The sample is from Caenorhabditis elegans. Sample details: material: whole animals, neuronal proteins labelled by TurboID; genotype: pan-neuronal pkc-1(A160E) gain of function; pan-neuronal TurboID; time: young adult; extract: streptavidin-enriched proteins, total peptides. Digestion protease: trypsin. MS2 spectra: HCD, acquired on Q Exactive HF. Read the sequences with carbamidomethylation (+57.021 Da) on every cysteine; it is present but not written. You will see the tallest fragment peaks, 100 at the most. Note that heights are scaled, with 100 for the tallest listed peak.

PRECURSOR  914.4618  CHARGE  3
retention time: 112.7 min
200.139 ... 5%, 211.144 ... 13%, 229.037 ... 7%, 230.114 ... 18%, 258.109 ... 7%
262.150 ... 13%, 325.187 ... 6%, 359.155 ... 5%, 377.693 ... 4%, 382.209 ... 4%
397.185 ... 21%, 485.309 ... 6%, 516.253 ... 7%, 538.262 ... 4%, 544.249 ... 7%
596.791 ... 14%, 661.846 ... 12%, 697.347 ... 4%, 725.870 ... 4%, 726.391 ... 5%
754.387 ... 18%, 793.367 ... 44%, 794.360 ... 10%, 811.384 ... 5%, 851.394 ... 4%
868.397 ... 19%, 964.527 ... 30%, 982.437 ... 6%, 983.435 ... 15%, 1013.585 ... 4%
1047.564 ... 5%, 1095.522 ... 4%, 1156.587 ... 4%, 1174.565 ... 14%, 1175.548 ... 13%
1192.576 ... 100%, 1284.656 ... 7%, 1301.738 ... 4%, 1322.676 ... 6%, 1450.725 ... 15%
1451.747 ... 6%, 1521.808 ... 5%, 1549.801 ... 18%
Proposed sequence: VSYGHPLPITQEQVPLNGW[Oxidation]AFESR
Reliability: 0.70
Other contenders: other [0.30]
Neutral mass: 2740.364 Da
Peak labels: int PL = 211.144, int TQ = 230.114, int QE = 258.109, y2 = 262.150, int QVP = 325.187, int TQE = 359.155, b7(2+) = 377.693, int PLNG = 382.209, y6-H2O(2+) = 397.185, a5 = 516.253, y4 = 538.262, b5 = 544.249, y10(2+) = 596.791, b12(2+) = 661.846, int PITQEQ = 697.347, b13(2+) = 725.870, a7 = 726.391, b7 = 754.387, y6-H2O = 793.367, y7 = 868.397, b9 = 964.527, y8 = 982.437, b10-H2O = 1047.564, y9 = 1095.522, y10-H2O = 1174.565, y10-NH3 = 1175.548, y10 = 1192.576, b12 = 1322.676, b13 = 1450.725, a14 = 1521.808, b14 = 1549.801